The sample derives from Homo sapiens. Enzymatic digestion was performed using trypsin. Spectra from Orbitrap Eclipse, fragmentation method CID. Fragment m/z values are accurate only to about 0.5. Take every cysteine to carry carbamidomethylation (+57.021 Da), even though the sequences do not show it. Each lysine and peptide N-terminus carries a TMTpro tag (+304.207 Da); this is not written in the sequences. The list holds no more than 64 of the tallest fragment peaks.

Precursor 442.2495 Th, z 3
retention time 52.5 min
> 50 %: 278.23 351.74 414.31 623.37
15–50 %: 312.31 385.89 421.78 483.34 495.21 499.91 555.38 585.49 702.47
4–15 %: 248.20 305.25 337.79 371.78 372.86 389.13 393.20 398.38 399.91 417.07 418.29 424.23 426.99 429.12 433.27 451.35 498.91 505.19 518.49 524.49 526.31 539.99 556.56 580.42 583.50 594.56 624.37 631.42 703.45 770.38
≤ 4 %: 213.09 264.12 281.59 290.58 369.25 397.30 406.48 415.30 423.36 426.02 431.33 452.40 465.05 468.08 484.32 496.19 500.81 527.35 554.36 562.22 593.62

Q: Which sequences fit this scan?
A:
#1 IHFPEALGH	confident, 99%

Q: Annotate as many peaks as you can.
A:
- 623.37: y6+
- 351.74: b3++
- 278.23: b2++
- 555.38: b2+
- 312.31: y6++
- 585.49: b8++
- 385.89: y7++
- 702.47: b3+
- 624.37: y6+ M+1
- 556.56: b2+ M+1
- 418.29: b1+
- 526.31: y5+
- 770.38: y7+
- 703.45: b3+ M+1
- 397.30: y4+
- 213.09: y2+

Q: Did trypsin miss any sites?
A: Count: 0.

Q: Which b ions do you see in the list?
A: b1, b2, b3 and b8.

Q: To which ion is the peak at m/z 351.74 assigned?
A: m/z 351.74 represents b3++, namely the first 3 residues (IHF), charge 2+.